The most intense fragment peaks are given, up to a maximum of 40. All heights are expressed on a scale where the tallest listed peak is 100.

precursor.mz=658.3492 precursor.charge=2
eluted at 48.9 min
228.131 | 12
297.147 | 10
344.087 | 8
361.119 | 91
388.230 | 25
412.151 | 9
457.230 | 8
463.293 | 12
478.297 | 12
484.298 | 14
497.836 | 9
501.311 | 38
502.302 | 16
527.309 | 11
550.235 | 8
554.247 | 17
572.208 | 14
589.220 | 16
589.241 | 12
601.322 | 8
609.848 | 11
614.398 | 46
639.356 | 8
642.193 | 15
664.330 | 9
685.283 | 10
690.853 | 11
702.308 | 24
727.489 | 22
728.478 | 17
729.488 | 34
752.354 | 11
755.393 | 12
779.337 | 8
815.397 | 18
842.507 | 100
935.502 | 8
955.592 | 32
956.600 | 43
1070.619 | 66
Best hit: MNDLDLIIAAAR
Certainty: highly likely
Mods: none | Explained intensity: 63% | Bonds covered: 7 of 11 | Source protein: 3'-phosphoadenosine-5'-phosphosulfate (PAPS) 3'-phosphatase family protein (CCNA_00310, A0A0H3C399) | Location: 1-12 | Protein's organism: Caulobacter vibrioides | Residues the ladder does not order: M1-N2, A9-R12
Fragment annotation: 388.23 [y4]; 501.31 [y5]; 614.40 [y6]; 727.49 [y7]; 842.51 [y8]; 955.59 [y9]; 478.30 [y9²⁺]; 1070.62 [y10]; 361.12 [b3]; 589.22 [b5]; 702.31 [b6]; 815.40 [b7]; 527.31 [y10-NH3²⁺]; 344.09 [b3-NH3]; 572.21 [b5-NH3]; 685.28 [b6-NH3]; 457.23 [int DLDL]

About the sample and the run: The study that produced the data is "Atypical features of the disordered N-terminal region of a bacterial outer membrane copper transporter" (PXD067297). Source species: Caulobacter vibrioides NA1000. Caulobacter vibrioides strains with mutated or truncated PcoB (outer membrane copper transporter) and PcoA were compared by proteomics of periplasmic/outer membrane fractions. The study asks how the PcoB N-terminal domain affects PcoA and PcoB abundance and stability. Experimental condition: strain: NA1000; medium: PYE. Enzymatic digestion was performed using trypsin. The mass spectrometer used for acquisition was timsTOF Pro.